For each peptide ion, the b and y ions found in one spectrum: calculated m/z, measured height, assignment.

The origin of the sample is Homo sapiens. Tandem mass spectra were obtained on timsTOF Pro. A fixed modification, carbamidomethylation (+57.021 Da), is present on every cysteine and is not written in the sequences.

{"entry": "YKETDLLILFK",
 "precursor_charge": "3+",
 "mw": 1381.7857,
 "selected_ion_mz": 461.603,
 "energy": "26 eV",
 "peaks": {"292.166": [0.06, "b2"], "294.181": [0.99, "y2"], "317.220": [0.16, "y5++"], "407.265": [0.86, "y3"], "421.208": [0.06, "b3"], "520.349": [1.00, "y4"], "522.256": [0.16, "b4"], "610.368": [0.42, "y10++"], "633.433": [0.48, "y5"], "637.283": [0.49, "b5"], "746.517": [0.16, "y6"], "750.367": [0.36, "b6"], "863.451": [0.28, "b7"], "962.592": [0.19, "y8"], "976.535": [0.28, "b8"]}}

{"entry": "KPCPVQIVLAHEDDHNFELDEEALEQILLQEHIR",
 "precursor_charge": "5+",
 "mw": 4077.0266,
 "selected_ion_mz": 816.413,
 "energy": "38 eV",
 "peaks": {"288.203": [0.17, "y2"], "341.685": [0.44, "y5++"], "355.686": [0.29, "b6++"], "386.186": [0.04, "b3"], "398.227": [0.38, "y6++"], "412.228": [0.41, "b7++"], "425.262": [0.32, "y3"], "454.769": [0.54, "y7++"], "461.763": [0.27, "b8++"], "511.311": [0.44, "y8++"], "518.305": [0.18, "b9++"], "553.823": [0.21, "b10++"], "554.305": [0.46, "y4"], "575.341": [0.24, "y9++"], "582.307": [0.18, "b5"], "622.353": [0.13, "b11++"], "639.862": [0.19, "y10++"], "682.363": [0.99, "y5"], "686.874": [0.38, "b12++"], "696.404": [0.25, "y11++"], "710.365": [0.50, "b6"], "731.922": [0.35, "y12++"], "744.387": [0.33, "b13++"], "795.447": [1.00, "y6"], "796.444": [0.24, "y13++"], "801.901": [0.75, "b14++"], "823.449": [0.34, "b7"], "870.430": [0.28, "b15++"], "908.531": [0.61, "y7"], "918.479": [0.21, "y15++"], "922.518": [0.35, "b8"], "927.452": [0.18, "b16++"], "975.021": [0.28, "y16++"], "1000.986": [0.19, "b17++"], "1021.615": [0.25, "y8"], "1035.602": [0.10, "b9"], "1039.542": [0.09, "y17++"], "1065.507": [0.24, "b18++"], "1106.639": [0.11, "b10"], "1113.076": [0.18, "y18++"], "1122.049": [0.20, "b19++"], "1149.674": [0.05, "y9"], "1170.098": [0.10, "y19++"], "1179.563": [0.12, "b20++"], "1278.716": [0.09, "y10"], "1308.605": [0.13, "b22++"], "1344.124": [0.11, "b23++"], "1372.741": [0.13, "b12"], "1391.801": [0.10, "y11"], "1400.666": [0.12, "b24++"], "1462.838": [0.16, "y12"]}}

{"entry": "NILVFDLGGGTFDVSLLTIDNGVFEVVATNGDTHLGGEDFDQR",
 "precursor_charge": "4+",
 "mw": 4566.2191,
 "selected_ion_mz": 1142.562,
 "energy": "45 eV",
 "peaks": {"228.134": [1.00, "b2"], "341.218": [0.59, "b3"], "418.204": [0.13, "y3"], "440.287": [0.99, "b4"], "565.273": [0.10, "y4"], "587.268": [0.59, "y10++"], "587.355": [0.39, "b5"], "680.300": [0.12, "y5"], "702.382": [0.23, "b6"], "780.837": [0.79, "y14++"], "815.466": [0.58, "b7"], "866.364": [0.10, "y7"], "866.880": [0.61, "y16++"], "872.488": [0.27, "b8"], "916.414": [0.62, "y17++"], "929.509": [0.36, "b9"], "1030.469": [0.62, "y19++"], "1087.578": [0.10, "b11"], "1104.004": [0.37, "y20++"], "1153.538": [0.42, "y21++"], "1182.049": [0.52, "y22++"], "1239.070": [0.11, "y23++"], "1296.583": [0.60, "y24++"], "1353.125": [0.13, "y25++"], "1403.649": [0.27, "y26++"], "1448.742": [0.10, "b14"], "1460.191": [0.71, "y27++"]}}

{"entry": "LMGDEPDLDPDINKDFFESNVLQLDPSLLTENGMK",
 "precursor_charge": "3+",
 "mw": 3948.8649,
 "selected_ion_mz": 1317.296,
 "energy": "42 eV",
 "peaks": {"546.223": [1.00, "b5"], "578.260": [0.19, "y5"], "679.308": [0.38, "y6"], "792.392": [0.41, "y7"], "905.476": [0.22, "y8"], "986.414": [0.17, "b9"], "1089.561": [0.21, "y10"], "1196.536": [0.52, "b21++"], "1204.588": [0.22, "y11"], "1253.078": [0.53, "b22++"], "1317.107": [0.71, "b23++"], "1317.672": [0.98, "y12"], "1373.649": [0.19, "b24++"], "1376.697": [0.45, "y24++"], "1431.163": [0.74, "b25++"]}}

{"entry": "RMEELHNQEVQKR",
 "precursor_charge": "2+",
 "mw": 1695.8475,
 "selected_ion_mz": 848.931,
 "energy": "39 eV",
 "peaks": {"303.214": [0.22, "y2"], "417.191": [0.92, "b3"], "530.341": [1.00, "y4"], "546.234": [0.23, "b4"], "659.318": [0.85, "b5"], "659.383": [0.52, "y5"], "787.442": [0.37, "y6"], "901.485": [0.33, "y7"], "1038.544": [0.75, "y8"], "1151.628": [0.65, "y9"], "1394.648": [0.63, "b11"]}}

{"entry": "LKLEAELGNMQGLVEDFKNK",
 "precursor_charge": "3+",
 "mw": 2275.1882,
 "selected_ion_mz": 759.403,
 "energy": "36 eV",
 "peaks": {"242.186": [0.51, "b2"], "355.270": [0.56, "b3"], "389.251": [0.31, "y3"], "390.698": [0.45, "y6++"], "440.232": [0.67, "y7++"], "484.313": [1.00, "b4"], "484.774": [0.49, "b9++"], "496.774": [0.74, "y8++"], "525.285": [0.61, "y9++"], "536.319": [0.50, "y4"], "550.294": [0.68, "b10++"], "555.350": [0.62, "b5"], "589.314": [0.45, "y10++"], "642.834": [0.14, "b12++"], "651.346": [0.27, "y5"], "654.834": [0.44, "y11++"], "684.393": [0.74, "b6"], "699.376": [0.36, "b13++"], "740.367": [0.57, "y13++"], "748.911": [0.51, "b14++"], "780.389": [0.80, "y6"], "796.909": [0.40, "y14++"], "797.477": [0.27, "b7"], "854.498": [0.12, "b8"], "861.430": [0.10, "y15++"], "879.457": [0.76, "y7"], "896.949": [0.62, "y16++"], "961.470": [0.53, "y17++"], "968.541": [0.68, "b9"], "992.541": [0.10, "y8"], "1018.012": [0.73, "y18++"], "1049.563": [0.52, "y9"], "1065.549": [0.90, "b19++"], "1099.582": [0.55, "b10"], "1177.621": [0.23, "y10"], "1284.662": [0.11, "b12"]}}

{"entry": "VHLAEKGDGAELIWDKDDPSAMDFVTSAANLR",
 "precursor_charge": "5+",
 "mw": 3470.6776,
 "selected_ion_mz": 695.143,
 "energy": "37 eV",
 "peaks": {"237.135": [0.42, "b2"], "288.203": [0.49, "y2"], "350.219": [0.23, "b3"], "402.246": [0.30, "y3"], "421.256": [0.05, "b4"], "473.283": [0.21, "y4"], "544.320": [0.25, "y5"], "547.285": [0.14, "y10++"], "550.298": [0.52, "b5"], "554.275": [0.21, "b11++"], "610.817": [0.39, "b12++"], "631.352": [1.00, "y6"], "667.359": [0.25, "b13++"], "678.393": [0.17, "b6"], "732.400": [0.67, "y7"], "831.468": [0.42, "y8"], "850.442": [0.20, "b8"], "978.500": [0.11, "b10"], "978.537": [0.09, "y9"], "996.987": [0.05, "b18++"], "1089.029": [0.04, "b20++"], "1093.564": [0.24, "y10"], "1107.543": [0.10, "b11"], "1124.548": [0.18, "b21++"], "1220.627": [0.21, "b12"], "1247.581": [0.04, "b23++"], "1247.600": [0.20, "y22++"], "1333.711": [0.05, "b13"]}}

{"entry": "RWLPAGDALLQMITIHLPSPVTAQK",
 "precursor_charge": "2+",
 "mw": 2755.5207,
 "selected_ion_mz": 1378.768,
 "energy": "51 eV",
 "peaks": {"346.208": [0.46, "y3"], "456.272": [1.00, "b3"], "730.409": [0.42, "y7"], "796.410": [0.83, "b7"], "827.462": [0.92, "y8"]}}

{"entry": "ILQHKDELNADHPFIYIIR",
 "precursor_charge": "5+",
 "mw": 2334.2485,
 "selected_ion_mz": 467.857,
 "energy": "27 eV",
 "peaks": {"227.175": [0.22, "b2"], "288.203": [0.19, "y2"], "310.698": [0.58, "b5++"], "355.234": [0.08, "b3"], "401.287": [0.20, "y3"], "432.732": [0.88, "b7++"], "492.293": [0.67, "b4"], "546.296": [0.34, "b9++"], "564.350": [1.00, "y4"], "620.388": [0.31, "b5"], "639.328": [0.24, "b11++"], "707.857": [0.50, "b12++"], "735.415": [0.09, "b6"], "736.406": [0.17, "y12++"], "824.503": [0.09, "y6"], "864.457": [0.26, "b7"], "886.460": [0.22, "b15++"], "921.556": [0.29, "y7"], "977.541": [0.36, "b8"], "1162.621": [0.25, "b10"], "1277.648": [0.27, "b11"]}}

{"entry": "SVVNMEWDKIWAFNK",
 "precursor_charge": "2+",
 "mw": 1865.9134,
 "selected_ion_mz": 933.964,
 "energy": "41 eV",
 "peaks": {"261.156": [0.13, "y2"], "286.176": [0.66, "b3"], "400.219": [0.34, "b4"], "408.224": [1.00, "y3"], "479.261": [0.42, "y4"], "531.260": [0.28, "b5"], "660.302": [0.37, "b6"], "665.341": [0.38, "y5"], "778.425": [0.16, "y6"], "846.381": [0.15, "b7"], "906.520": [0.06, "y7"], "961.408": [0.19, "b8"], "1021.547": [0.08, "y8"], "1202.587": [0.07, "b10"], "1336.668": [0.07, "y10"], "1388.667": [0.17, "b11"], "1459.704": [0.09, "b12"], "1581.752": [0.07, "y12"]}}

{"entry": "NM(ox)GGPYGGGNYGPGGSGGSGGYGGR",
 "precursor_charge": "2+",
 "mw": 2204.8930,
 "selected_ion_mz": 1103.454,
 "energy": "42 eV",
 "peaks": {"289.162": [0.14, "y3"], "319.107": [0.95, "b3"], "376.129": [0.60, "b4"], "452.225": [0.30, "y4"], "566.268": [0.84, "y6"], "636.245": [0.53, "b6"], "653.300": [0.56, "y7"], "693.266": [1.00, "b7"], "710.322": [0.13, "y8"], "767.343": [0.69, "y9"], "807.309": [0.13, "b9"], "854.375": [0.56, "y10"], "911.397": [0.42, "y11"], "921.352": [0.27, "b10"], "1065.471": [0.58, "y13"], "1084.415": [0.39, "b11"], "1122.492": [0.55, "y14"], "1141.437": [0.27, "b12"], "1285.556": [0.30, "y15"], "1399.599": [0.13, "y16"], "1439.564": [0.39, "b16"], "1513.641": [0.32, "y18"], "1570.663": [0.71, "y19"]}}

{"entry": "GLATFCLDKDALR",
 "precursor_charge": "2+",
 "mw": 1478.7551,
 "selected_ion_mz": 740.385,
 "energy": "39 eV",
 "peaks": {"242.150": [0.49, "b3"], "288.203": [0.38, "y2"], "343.198": [0.69, "b4"], "359.240": [0.48, "y3"], "474.267": [0.17, "y4"], "490.266": [0.34, "b5"], "602.362": [0.31, "y5"], "650.297": [0.26, "b6"], "717.389": [0.40, "y6"], "763.381": [0.25, "b7"], "830.473": [1.00, "y7"], "990.504": [0.44, "y8"], "1121.530": [0.34, "b10"], "1137.572": [0.47, "y9"], "1238.620": [0.37, "y10"], "1309.657": [0.07, "y11"]}}